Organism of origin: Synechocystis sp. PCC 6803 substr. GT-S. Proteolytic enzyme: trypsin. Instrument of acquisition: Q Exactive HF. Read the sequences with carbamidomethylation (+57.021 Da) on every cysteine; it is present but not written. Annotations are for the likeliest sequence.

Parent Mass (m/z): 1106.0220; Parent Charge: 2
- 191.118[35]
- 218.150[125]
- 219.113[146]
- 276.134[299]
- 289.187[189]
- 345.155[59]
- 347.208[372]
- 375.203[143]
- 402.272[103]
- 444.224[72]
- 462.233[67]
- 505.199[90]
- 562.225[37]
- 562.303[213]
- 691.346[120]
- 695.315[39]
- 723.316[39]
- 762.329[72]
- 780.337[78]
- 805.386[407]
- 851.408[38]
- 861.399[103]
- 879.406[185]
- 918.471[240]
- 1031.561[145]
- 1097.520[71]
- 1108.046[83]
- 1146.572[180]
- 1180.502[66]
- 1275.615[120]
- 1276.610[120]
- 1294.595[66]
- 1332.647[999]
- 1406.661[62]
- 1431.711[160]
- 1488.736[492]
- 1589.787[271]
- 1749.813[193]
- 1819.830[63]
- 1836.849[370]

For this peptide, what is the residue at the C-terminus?
Lysine (K)

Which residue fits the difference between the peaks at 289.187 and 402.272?
Gap: 113.085 | Match: leucine or isoleucine (L/I) | Residue mass: 113.084

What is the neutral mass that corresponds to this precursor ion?
The neutral mass is 2210.029 Da, from (m/z − 1.00728) × 2.

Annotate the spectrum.
191.118 = a2, 218.150 = y2, 219.113 = b2, 276.134 = b3, 289.187 = y3, 347.208 = a4, 375.203 = b4, 402.272 = y4, 444.224 = b5-H2O, 462.233 = b5, 562.303 = y5, 691.346 = y6, 695.315 = a7, 723.316 = b7, 762.329 = b8-H2O, 780.337 = b8, 805.386 = y7, 851.408 = a9, 861.399 = b9-H2O, 879.406 = b9, 918.471 = y8, 1031.561 = y9, 1097.520 = prec-NH3(2+), 1146.572 = y10, 1180.502 = b12, 1275.615 = y11, 1276.610 = y11 isotope, 1332.647 = y12, 1406.661 = b14, 1431.711 = y13, 1488.736 = y14, 1589.787 = y15, 1749.813 = y16, 1819.830 = y17-NH3, 1836.849 = y17

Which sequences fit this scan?
FAGVSCTGVGEDIINECLAAK
Chance of being right: 0.99

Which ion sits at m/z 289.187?
m/z 289.187 is y3: the last 3 residues (AAK), charge 1+.

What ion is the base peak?
The signal at m/z 1332.647 corresponds to y12, namely the last 12 residues (GEDIINECLAAK), charge 1+.

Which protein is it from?
Isoaspartyl peptidase/L-asparaginase (sll0422, P74383), residues 216 to 236.